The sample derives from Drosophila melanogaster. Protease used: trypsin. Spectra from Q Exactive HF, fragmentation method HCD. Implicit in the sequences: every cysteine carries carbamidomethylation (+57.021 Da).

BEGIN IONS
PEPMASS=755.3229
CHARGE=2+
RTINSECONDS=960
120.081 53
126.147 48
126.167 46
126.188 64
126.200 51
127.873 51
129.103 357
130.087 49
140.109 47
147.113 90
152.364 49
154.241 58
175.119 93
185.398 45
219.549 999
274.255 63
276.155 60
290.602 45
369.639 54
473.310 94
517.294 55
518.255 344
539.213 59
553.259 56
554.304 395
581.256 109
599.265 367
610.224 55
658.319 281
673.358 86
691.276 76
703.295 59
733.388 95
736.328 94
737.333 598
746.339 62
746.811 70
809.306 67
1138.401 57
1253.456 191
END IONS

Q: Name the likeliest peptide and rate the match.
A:
1) KKDEAEDECEEK, probability 99%

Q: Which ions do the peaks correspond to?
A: 129.103 -> y1-H2O, 130.087 -> y1-NH3, 147.113 -> y1, 276.155 -> y2, 554.304 -> b5-H2O, 691.276 -> y11++, 746.811 -> parent-NH3++, 809.306 -> y6, 1138.401 -> y9, 1253.456 -> y10

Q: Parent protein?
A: ATP synthase subunit beta (ATPsynbetaL, Q8T4C4), residues 77 to 88.